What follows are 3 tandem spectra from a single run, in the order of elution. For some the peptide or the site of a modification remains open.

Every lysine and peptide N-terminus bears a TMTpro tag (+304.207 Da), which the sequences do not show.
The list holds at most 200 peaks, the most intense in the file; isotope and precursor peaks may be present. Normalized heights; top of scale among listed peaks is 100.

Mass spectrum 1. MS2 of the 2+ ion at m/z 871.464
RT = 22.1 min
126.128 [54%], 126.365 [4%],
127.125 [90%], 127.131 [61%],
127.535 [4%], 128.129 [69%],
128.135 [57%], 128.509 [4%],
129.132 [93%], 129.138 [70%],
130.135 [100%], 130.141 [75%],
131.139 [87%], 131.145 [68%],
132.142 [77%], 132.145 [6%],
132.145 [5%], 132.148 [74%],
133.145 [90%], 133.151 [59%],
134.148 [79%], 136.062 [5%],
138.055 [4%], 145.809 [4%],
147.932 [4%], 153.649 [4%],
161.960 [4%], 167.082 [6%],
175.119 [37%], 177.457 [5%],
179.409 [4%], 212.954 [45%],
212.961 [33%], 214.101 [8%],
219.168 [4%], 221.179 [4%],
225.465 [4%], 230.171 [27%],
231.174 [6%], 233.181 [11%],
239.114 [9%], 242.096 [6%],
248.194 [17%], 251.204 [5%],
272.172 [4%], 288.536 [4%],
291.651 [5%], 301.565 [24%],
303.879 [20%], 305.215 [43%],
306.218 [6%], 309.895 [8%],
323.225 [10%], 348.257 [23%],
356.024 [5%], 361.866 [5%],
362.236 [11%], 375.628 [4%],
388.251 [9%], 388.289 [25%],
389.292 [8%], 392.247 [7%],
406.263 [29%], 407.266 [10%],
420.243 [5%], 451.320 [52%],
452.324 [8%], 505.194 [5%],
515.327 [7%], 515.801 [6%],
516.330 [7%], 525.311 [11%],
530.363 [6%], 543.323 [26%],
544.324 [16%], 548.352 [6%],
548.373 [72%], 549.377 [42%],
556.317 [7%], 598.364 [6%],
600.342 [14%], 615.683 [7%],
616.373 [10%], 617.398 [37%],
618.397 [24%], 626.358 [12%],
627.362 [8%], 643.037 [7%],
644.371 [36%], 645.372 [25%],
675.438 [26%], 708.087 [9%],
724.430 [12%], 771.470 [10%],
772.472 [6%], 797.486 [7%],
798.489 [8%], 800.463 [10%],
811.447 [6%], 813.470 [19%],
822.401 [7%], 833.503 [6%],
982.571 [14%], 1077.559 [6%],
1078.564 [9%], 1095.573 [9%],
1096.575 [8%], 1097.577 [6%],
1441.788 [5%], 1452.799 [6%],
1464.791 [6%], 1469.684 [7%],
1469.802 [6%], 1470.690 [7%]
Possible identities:
  THTPSPTS[Phospho]PK selected as M+1 [65%]
  THTPS[Phospho]PTSPK selected as M+1 [15%]
The doubt is over which residue is modified.
Neutral mass: 1740.913 Da (M+1 peak)
Matched peaks, assuming the first:
  451.32 y1 +K
  548.37 y2 +P
  406.26 b1 +T
  543.32 b2 +H
  644.37 b3 +T
  530.36 y2-H2O
  617.40 y3-H3PO4
  525.31 b2-H2O
  626.36 b3-H2O
  1095.57 b8-H3PO4
  515.33 a2
  616.37 a3
  305.22 whole tag
  126.13 reporter
  127.13 reporter
  127.13 reporter
  128.13 reporter
  128.14 reporter
  129.13 reporter
  129.14 reporter
  130.14 reporter
  130.14 reporter
  131.14 reporter
  131.15 reporter
  132.14 reporter
  132.15 reporter
  132.15 reporter
  132.15 reporter
  133.15 reporter
  133.15 reporter
  134.15 reporter
  306.22 whole tag iso1
  407.27 b1 iso1
  452.32 y1 iso1
  516.33 a2 iso1
  544.32 b2 iso1
  549.38 y2 iso1
  618.40 y3-H3PO4 iso1
  627.36 b3-H2O iso1
  645.37 b3 iso1
  1096.58 b8-H3PO4 iso1
  1097.58 b8-H3PO4 iso2

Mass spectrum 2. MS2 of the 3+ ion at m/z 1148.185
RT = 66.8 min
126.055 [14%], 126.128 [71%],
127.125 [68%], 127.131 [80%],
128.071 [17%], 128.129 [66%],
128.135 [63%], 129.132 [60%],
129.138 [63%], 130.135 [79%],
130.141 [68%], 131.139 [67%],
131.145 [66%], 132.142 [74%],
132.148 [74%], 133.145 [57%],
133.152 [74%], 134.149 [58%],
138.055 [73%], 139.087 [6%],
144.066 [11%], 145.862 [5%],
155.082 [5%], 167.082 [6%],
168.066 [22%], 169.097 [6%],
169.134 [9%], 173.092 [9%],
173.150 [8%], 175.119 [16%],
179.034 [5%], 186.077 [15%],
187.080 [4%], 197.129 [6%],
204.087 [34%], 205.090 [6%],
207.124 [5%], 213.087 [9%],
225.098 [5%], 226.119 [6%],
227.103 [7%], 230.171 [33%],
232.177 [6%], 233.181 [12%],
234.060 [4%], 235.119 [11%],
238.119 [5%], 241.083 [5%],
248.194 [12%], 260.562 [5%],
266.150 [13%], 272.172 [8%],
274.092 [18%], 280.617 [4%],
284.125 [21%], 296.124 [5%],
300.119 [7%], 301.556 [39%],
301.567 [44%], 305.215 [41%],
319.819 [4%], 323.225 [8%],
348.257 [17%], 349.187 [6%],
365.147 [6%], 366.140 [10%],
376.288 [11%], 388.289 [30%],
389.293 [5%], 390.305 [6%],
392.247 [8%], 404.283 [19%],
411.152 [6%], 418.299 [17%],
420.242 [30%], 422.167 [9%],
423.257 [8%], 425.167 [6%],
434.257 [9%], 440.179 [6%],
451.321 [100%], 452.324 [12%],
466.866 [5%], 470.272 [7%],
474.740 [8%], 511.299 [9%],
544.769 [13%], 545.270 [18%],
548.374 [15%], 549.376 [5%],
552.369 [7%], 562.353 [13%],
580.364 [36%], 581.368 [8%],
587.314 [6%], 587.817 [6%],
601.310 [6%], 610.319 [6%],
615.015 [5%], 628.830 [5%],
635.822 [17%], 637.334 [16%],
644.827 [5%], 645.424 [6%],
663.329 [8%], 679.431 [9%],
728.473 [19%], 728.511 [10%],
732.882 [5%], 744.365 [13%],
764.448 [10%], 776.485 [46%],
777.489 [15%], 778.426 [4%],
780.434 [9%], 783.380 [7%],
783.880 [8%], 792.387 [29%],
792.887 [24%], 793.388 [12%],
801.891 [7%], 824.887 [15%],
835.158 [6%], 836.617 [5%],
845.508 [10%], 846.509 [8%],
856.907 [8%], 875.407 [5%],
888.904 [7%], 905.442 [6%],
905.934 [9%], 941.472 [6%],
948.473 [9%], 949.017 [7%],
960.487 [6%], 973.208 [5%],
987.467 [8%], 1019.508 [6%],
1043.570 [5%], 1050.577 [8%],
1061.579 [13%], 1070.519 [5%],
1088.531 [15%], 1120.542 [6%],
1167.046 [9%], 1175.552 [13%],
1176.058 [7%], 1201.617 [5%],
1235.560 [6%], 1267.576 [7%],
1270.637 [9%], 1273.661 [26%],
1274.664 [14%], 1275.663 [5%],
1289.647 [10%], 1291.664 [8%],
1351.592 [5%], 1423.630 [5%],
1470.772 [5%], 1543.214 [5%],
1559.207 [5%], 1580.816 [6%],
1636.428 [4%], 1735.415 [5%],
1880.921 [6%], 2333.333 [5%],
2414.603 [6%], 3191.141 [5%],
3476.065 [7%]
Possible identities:
  DENERAS[Phospho]LSPM[Oxidation]DEPVPDSES[Phospho]PVEK selected as M+1 [98%]
Protein match: Microtubule-associated protein 1B (Map1b, P14873)
Protein positions: 1365-1388
Protein's organism: Mus musculus
Neutral mass: 3441.533 Da (M+1 peak)
Residues whose order the peaks leave open: E2-N3, E4-R5, S7-S20
Matched peaks:
  451.32 y1 +K
  580.36 y2 +E
  679.43 y3 +V
  776.49 y4 +P
  420.24 b1 +D
  663.33 b3 +EN
  948.47 b5 +ER
  474.74 b5 2+
  1019.51 b6 +A
  562.35 y2-H2O
  845.51 y5-H3PO4
  423.26 y5-H3PO4 2+
  1061.58 y7-H3PO4
  1273.66 y9-H3PO4
  637.33 y9-H3PO4 2+
  1088.53 b7-H3PO4
  544.77 b7-H3PO4 2+
  1201.62 b8-H3PO4
  601.31 b8-H3PO4 2+
  644.83 b9-H3PO4 2+
  888.90 b13-H3PO4 2+
  392.25 a1
  300.12 int PDS
  305.22 whole tag
  126.13 reporter
  127.13 reporter
  127.13 reporter
  128.13 reporter
  128.14 reporter
  129.13 reporter
  129.14 reporter
  130.14 reporter
  130.14 reporter
  131.14 reporter
  131.15 reporter
  132.14 reporter
  132.15 reporter
  133.15 reporter
  133.15 reporter
  134.15 reporter
  452.32 y1 iso1
  545.27 b7-H3PO4 2+ iso1
  581.37 y2 iso1
  777.49 y4 iso1
  846.51 y5-H3PO4 iso1
  1274.66 y9-H3PO4 iso1
  1275.66 y9-H3PO4 iso2

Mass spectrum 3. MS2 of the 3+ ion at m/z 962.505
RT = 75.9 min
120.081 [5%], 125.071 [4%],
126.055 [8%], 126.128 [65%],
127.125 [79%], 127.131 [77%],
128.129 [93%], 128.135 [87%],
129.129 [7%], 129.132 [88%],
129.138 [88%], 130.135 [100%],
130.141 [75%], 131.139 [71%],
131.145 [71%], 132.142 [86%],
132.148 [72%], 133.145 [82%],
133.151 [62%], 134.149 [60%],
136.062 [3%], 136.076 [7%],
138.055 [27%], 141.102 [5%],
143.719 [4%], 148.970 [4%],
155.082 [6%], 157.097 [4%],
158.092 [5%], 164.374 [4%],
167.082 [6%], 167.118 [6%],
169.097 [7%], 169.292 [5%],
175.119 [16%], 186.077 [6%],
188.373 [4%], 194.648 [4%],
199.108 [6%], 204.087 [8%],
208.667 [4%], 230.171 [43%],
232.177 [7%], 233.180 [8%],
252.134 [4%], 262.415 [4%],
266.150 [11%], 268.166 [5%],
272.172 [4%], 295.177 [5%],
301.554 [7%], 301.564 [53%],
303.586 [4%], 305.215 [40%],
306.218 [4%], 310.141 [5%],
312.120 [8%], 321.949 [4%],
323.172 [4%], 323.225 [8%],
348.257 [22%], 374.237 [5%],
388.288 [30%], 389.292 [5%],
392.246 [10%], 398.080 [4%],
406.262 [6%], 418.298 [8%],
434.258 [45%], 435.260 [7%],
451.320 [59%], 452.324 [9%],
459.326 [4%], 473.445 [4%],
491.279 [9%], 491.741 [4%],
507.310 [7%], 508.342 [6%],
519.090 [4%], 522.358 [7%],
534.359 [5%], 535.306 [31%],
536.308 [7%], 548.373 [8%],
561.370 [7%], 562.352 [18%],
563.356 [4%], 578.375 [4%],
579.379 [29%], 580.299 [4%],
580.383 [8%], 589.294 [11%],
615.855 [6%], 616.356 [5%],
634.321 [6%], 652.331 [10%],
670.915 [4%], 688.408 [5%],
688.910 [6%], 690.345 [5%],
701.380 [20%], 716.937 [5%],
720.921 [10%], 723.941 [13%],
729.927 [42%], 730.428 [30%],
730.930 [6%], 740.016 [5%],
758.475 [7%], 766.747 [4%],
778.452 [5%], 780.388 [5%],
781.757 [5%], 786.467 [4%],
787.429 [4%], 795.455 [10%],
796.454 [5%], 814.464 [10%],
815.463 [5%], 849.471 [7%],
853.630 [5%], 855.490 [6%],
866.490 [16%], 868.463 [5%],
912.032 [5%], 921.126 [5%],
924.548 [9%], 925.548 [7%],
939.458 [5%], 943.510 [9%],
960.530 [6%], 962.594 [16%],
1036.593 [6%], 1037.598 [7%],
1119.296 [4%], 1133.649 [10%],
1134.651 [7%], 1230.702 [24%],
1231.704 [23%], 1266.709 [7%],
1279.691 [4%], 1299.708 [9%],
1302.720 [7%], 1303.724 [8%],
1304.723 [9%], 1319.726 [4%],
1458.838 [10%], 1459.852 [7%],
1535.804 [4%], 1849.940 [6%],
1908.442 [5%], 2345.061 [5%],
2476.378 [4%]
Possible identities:
  ETPS[Phospho]IEKT[Phospho]PPAVATDQK selected as M+1 [98%]
Protein match: Protein piccolo (Pclo, Q9QYX7)
Protein positions: 1113-1129
Protein's organism: Mus musculus
Neutral mass: 2884.493 Da (M+1 peak)
Residues whose order the peaks leave open: P3-T8, A11-V12, T14-D15
Matched peaks:
  451.32 y1 +K
  579.38 y2 +Q
  795.46 y4 +TD
  866.49 y5 +A
  1036.59 y7 +AV
  1133.65 y8 +P
  1230.70 y9 +P
  615.86 y9 2+
  434.26 b1 +E
  535.31 b2 +T
  561.37 y2-H2O
  562.35 y2-NH3
  849.47 y5-NH3
  701.38 b4-H3PO4
  814.46 b5-H3PO4
  943.51 b6-H3PO4
  688.41 b7-H3PO4 2+
  406.26 a1
  507.31 a2
  266.15 int PPA
  268.17 int PAV
  305.22 whole tag
  126.13 reporter
  127.13 reporter
  127.13 reporter
  128.13 reporter
  128.14 reporter
  129.13 reporter
  129.13 reporter
  129.14 reporter
  130.14 reporter
  130.14 reporter
  131.14 reporter
  131.15 reporter
  132.14 reporter
  132.15 reporter
  133.15 reporter
  133.15 reporter
  134.15 reporter
  306.22 whole tag iso1
  435.26 b1 iso1
  452.32 y1 iso1
  536.31 b2 iso1
  563.36 y2-NH3 iso1
  580.38 y2 iso1
  616.36 y9 2+ iso1
  688.91 b7-H3PO4 2+ iso1
  796.45 y4 iso1
  815.46 b5-H3PO4 iso1
  1037.60 y7 iso1
  1134.65 y8 iso1
  1231.70 y9 iso1

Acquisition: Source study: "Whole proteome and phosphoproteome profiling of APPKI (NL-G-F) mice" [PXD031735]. This sample is of Mus musculus origin. Sample details: material: brain. The protein sample was treated with trypsin for digestion. Fragment spectra were generated by HCD and measured on Q Exactive HF.